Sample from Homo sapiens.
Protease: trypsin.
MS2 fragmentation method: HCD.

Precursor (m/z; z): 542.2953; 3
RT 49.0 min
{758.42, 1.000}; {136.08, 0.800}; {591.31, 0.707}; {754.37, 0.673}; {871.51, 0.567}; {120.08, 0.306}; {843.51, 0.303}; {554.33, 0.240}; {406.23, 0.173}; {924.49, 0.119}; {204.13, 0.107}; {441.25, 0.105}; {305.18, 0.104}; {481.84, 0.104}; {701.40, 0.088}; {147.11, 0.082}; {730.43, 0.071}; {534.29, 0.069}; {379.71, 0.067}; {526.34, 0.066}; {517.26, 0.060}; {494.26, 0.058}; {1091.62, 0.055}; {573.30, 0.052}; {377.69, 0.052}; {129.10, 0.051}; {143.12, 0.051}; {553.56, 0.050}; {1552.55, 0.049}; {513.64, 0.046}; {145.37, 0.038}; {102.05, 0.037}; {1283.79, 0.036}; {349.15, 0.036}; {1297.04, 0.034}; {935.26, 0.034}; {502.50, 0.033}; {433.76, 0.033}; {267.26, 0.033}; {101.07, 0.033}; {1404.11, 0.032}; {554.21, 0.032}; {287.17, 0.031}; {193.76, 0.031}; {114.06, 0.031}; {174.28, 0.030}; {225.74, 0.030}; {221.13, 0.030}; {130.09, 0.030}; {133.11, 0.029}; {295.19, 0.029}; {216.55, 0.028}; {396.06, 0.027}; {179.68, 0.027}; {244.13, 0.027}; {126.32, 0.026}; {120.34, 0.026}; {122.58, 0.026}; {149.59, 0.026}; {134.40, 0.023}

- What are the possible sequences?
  {"[+42.0106]-LREIFGLYGQTTGK": "confident, 99%"}

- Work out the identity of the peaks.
  101.07 -> imm Q, 102.05 -> imm E, 120.08 -> imm F, 129.10 -> y1-H2O, 130.09 -> y1-NH3, 136.08 -> imm Y, 147.11 -> y1, 204.13 -> y2, 221.13 -> b3 2+, 287.17 -> y3-H2O, 305.18 -> y3, 349.15 -> internal-YGQ, 377.69 -> y7 2+, 379.71 -> b6 2+, 406.23 -> y4, 441.25 -> b3, 517.26 -> y5-NH3, 526.34 -> a4, 534.29 -> y5, 554.33 -> b4, 573.30 -> y6-H2O, 591.31 -> y6, 701.40 -> b5, 730.43 -> a6, 754.37 -> y7, 758.42 -> b6, 843.51 -> a7, 871.51 -> b7

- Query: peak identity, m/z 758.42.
  The identity of the m/z 758.42 peak is b6: the first 6 residues (LREIFG), charge 1+.

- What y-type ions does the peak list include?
  y1, y2, y3, y4, y5, y6 and y7.